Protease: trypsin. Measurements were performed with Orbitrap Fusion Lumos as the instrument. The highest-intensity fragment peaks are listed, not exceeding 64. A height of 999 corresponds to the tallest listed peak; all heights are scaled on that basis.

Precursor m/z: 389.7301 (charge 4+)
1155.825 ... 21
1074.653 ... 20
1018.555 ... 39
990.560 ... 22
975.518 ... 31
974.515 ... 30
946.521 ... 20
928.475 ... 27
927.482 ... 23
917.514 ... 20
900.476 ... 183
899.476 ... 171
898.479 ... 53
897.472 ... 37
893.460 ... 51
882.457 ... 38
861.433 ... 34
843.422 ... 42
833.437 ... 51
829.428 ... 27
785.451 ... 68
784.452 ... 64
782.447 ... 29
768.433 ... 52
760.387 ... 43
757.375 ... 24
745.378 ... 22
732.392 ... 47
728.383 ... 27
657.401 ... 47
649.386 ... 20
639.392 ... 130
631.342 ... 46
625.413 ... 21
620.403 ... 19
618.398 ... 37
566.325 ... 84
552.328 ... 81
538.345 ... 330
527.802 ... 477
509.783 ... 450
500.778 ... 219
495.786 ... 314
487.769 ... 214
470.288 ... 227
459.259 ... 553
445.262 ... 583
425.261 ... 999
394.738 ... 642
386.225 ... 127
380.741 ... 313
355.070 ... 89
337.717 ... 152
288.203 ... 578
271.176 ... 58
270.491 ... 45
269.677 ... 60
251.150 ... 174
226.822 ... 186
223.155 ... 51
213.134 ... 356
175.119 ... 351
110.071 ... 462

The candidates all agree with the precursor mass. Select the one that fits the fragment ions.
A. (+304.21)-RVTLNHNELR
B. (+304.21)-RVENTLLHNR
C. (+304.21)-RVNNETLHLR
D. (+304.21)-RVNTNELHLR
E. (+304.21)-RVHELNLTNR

C - (+304.21)-RVNNETLHLR.

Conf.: 99%
Peak annotations: {"175.119": "y1", "288.203": "y2", "425.261": "y3", "213.134": "y3 2+", "538.345": "y4", "269.677": "y4 2+", "639.392": "y5", "768.433": "y6", "337.717": "b3 2+", "394.738": "b4 2+", "917.514": "b5", "459.259": "b5 2+", "1018.555": "b6", "509.783": "b6 2+", "566.325": "b7 2+", "271.176": "y2-NH3", "657.401": "b3-NH3", "386.225": "b4-NH3 2+", "500.778": "b6-H2O 2+", "990.560": "a6", "223.155": "internal-LH-CO", "251.150": "internal-LH", "110.071": "imm. H"}